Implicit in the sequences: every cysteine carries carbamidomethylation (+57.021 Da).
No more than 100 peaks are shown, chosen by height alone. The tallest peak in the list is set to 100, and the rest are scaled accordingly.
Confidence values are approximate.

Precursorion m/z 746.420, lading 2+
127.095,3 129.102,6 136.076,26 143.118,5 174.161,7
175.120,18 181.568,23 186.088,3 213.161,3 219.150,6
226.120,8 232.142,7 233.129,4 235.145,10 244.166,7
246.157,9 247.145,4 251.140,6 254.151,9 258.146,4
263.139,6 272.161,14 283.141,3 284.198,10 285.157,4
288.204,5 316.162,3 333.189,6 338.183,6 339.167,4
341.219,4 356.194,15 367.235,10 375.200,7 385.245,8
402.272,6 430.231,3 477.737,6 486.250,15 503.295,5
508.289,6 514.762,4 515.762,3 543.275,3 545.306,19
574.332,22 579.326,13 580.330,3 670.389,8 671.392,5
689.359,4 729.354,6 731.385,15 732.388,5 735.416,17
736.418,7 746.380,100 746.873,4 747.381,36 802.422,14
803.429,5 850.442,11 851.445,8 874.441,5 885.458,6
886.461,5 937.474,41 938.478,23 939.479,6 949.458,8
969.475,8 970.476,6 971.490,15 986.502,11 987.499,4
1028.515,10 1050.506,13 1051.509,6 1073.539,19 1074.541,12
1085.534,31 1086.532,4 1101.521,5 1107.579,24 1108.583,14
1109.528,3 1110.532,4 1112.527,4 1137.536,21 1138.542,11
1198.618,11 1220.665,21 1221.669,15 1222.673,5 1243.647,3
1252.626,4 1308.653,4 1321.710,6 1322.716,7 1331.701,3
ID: K[Acetyl]TLK[Acetyl]SDGVAGLYR
Est. probability: 0.90
PTMs: acetylation on K1 and acetylation on K4
Molecular formula: C66H110N18O21
Matched intensity: 33%
From protein: ADP,ATP carrier protein 2 (PET9, P18239)
Location: 179-191
Taxon: Saccharomyces cerevisiae
Observed mass: 1490.825 Da
Residues the ladder does not order: G7-V8, G10-L11
Identified fragments:
175.120 → y1
338.183 → y2
508.289 → y4
579.326 → y5
735.416 → y7
850.442 → y8
937.474 → y9
1107.579 → y10
1220.665 → y11
1321.710 → y12
272.161 → b2
385.245 → b3
254.151 → b2-H2O
367.235 → b3-H2O
143.118 → a1
244.166 → a2
285.157 → internal GVAG
341.219 → internal VAGL
136.076 → imm Y
580.330 → y5 isotope
736.418 → y7 isotope
851.445 → y8 isotope
938.478 → y9 isotope
939.479 → y9 2nd isotope
1108.583 → y10 isotope
1221.669 → y11 isotope
1222.673 → y11 2nd isotope
1322.716 → y12 isotope

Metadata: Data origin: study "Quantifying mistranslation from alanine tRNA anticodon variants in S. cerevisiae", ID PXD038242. This sample is of Saccharomyces cerevisiae origin. The sample: material: cells; medium: medium lacking leucine and uracil. The digesting enzyme was trypsin. MS2 spectra: HCD, acquired on Orbitrap Eclipse.